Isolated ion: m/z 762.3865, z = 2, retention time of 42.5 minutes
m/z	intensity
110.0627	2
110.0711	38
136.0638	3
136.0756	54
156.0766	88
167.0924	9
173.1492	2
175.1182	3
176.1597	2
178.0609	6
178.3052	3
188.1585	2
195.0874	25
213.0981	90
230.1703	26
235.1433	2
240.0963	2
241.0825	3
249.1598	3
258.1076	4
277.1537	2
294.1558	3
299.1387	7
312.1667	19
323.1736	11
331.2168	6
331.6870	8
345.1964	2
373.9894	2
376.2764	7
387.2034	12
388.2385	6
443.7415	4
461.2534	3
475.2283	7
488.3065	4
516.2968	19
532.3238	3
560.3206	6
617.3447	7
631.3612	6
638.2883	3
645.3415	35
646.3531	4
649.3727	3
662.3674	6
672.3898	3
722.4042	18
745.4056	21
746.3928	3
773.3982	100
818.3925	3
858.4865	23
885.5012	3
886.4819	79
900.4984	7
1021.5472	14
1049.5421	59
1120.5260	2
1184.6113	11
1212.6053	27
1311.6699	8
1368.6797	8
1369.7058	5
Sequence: (tmt)-TGQEQIYYVGH, probability 99%
PTMs: a TMT 6/10/11-plex tag on the N-terminus
Chemical formula: C66[13C]4H103N16[15N]O21
Theoretical neutral mass: 1522.7619 Da
Backbone bonds with an ion: 10 of 10
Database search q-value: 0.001
Organism: Mus musculus
Specificity: one end was not made by the enzyme
Order taken from the database: none
Peak labels:
mz,ion
156.08,y1+ +H
213.10,y2+ +G
312.17,y3+ +V
475.23,y4+ +Y
638.29,y5+ +Y
331.22,b1+ +(tmt)-T
388.24,b2+ +G
516.30,b3+ +Q
645.34,b4+ +E
773.40,b5+ +Q
886.48,b6+ +I
1049.54,b7+ +Y
1212.61,b8+ +Y
1311.67,b9+ +V
195.09,y2-H2O+
294.16,y3-H2O+
488.31,a3+
617.34,a4+
745.41,a5+
858.49,a6+
1021.55,a7+
1184.61,a8+
240.10,internal QE-H2O
249.16,internal IY-CO
258.11,internal QE
277.15,internal IY
110.07,immonium H
136.08,immonium Y
230.17,whole tag

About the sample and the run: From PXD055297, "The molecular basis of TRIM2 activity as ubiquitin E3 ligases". Species in the dataset: Homo sapiens and Mus musculus. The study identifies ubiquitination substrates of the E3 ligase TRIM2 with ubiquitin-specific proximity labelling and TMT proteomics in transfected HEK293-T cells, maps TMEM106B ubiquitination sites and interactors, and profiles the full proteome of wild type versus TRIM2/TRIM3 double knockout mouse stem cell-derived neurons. Sample details: method: TMT isobaric labelling, high pH reversed-phase fractionation, nanoLC-MS/MS DDA; fraction: fraction 7. enzyme=trypsin. The method of fragmentation was HCD.